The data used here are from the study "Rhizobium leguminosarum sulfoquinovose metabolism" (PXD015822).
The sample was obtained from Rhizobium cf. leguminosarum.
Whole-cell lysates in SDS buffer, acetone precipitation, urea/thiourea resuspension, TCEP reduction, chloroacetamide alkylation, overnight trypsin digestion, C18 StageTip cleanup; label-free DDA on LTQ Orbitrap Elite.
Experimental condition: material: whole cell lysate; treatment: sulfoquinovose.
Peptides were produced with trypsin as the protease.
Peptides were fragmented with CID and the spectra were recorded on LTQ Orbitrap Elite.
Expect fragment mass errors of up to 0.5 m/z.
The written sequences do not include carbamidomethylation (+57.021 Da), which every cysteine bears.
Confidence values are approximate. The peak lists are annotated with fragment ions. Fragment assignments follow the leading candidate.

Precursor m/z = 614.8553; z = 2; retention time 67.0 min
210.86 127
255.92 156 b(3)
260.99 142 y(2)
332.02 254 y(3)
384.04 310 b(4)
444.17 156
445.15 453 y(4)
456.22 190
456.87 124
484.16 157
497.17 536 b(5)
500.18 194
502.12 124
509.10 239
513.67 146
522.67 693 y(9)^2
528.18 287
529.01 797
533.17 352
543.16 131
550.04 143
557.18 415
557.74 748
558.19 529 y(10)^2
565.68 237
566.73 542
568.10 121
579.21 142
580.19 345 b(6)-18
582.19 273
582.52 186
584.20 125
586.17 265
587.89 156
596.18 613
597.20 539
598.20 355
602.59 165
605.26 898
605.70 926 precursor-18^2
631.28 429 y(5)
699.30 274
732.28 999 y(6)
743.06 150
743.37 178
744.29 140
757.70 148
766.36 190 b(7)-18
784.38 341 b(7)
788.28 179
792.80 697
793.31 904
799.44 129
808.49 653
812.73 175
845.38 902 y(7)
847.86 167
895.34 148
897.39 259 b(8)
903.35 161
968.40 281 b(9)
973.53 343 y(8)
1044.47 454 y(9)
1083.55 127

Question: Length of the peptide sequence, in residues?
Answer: Its length is 11 residues.

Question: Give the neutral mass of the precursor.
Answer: By the relation M = (m/z − 1.00728) × 2, M is 1227.696 Da.

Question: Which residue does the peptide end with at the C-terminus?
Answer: Lysine, i.e. K.

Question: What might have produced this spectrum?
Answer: LAAQLTWLANK 99%

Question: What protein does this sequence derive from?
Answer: Pilus assembly protein PilZ (BA011_08015, A0A1B1C7G5, Rhizobium leguminosarum), residues 102 to 112; the same sequence is also encoded elsewhere (other genes: 11).

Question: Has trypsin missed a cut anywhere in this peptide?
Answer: No missed sites.

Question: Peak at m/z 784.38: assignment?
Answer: That peak, m/z 784.38, is b(7): the first 7 residues (LAAQLTW), charge 1+.

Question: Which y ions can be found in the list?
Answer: y2, y3, y4, y5, y6, y7, y8, y9 and y10.